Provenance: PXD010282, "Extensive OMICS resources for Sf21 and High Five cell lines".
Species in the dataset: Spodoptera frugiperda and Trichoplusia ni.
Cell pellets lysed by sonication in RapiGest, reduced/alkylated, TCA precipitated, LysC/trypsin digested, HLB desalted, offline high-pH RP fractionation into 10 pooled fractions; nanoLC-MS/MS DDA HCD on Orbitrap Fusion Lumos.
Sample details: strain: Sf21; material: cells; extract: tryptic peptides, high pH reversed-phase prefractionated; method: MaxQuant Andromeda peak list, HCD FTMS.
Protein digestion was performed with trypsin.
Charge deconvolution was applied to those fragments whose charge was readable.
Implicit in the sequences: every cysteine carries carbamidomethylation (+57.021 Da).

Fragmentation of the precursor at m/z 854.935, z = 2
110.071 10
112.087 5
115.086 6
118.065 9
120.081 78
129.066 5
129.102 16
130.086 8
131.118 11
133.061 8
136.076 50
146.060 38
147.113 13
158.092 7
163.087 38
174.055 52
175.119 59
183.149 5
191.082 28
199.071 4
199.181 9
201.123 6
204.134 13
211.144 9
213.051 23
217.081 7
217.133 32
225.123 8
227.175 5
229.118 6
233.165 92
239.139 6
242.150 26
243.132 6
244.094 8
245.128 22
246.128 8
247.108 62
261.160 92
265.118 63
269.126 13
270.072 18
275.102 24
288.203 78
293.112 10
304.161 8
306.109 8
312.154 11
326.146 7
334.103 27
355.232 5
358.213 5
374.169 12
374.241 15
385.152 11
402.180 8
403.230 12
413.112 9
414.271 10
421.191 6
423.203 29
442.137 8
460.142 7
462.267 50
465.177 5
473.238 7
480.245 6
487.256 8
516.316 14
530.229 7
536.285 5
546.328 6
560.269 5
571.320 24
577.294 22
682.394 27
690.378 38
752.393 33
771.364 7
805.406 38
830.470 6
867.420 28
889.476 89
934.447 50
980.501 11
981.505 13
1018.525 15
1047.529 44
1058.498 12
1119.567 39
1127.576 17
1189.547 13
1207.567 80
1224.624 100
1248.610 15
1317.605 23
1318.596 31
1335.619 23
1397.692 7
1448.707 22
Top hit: FLLQCLEDLDSSLR (very high)
Formula: C74H121N19O25S
Explained intensity: 40%
Backbone bonds with an ion: 11 of 13
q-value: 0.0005
Measured neutral mass: 1707.855 Da
Residues the ladder does not order: F1-L2
Peak annotations:
imm(R-NH3): 112.087
imm(F): 120.081
y_1-NH3: 158.092
y_1: 175.119
a_2: 233.165
b_2: 261.160
y_2: 288.203
internal-LLQ: 355.232
y_3-NH3: 358.213
b_3: 374.241
internal-LQC: 402.180
y_4: 462.267
y_5-NH3: 560.269
y_5: 577.294
y_6: 690.378
y_7: 805.406
y_8: 934.447
y_9: 1047.529
y_10-H2O: 1189.547
y_10: 1207.567
b_11-NH3: 1317.605
y_11-NH3: 1318.596
y_11: 1335.619
y_12: 1448.707